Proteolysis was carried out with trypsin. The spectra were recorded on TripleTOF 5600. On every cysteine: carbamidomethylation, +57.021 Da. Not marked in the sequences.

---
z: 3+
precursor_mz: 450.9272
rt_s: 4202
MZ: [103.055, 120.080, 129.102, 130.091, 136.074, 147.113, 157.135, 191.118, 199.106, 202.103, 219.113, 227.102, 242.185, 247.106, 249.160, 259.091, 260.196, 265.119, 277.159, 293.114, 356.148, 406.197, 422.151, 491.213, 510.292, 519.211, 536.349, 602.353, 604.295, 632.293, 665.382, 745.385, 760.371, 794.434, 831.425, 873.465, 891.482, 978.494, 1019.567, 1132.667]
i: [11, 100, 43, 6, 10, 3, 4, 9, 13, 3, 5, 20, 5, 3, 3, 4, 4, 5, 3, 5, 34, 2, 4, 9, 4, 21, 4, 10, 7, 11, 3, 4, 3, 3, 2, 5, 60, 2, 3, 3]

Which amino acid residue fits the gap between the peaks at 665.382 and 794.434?
Observed difference: 129.052. Matching residue: glutamate (E). Residue mass: 129.043.

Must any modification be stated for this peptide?
No, there is none to report.

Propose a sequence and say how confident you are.
FALKPEEYILK
Posterior probability: 0.99

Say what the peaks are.
- imm F, 120.080
- y1-H2O, 129.102
- imm Y, 136.074
- y1, 147.113
- a2, 191.118
- internal PE-CO, 199.106
- b2, 219.113
- internal PE, 227.102
- y2-H2O, 242.185
- internal EE, 259.091
- y2, 260.196
- internal EY-CO, 265.119
- internal EY, 293.114
- internal PEE, 356.148
- internal EYI, 406.197
- y8(2+), 510.292
- internal PEEY, 519.211
- y4, 536.349
- y10(2+), 602.353
- internal PEEYI, 632.293
- y5, 665.382
- y6, 794.434
- y7-H2O, 873.465
- y7, 891.482
- b8, 978.494
- y8, 1019.567
- y9, 1132.667

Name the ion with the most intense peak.
The identity of the m/z 120.080 peak is imm F: the immonium ion of phenylalanine.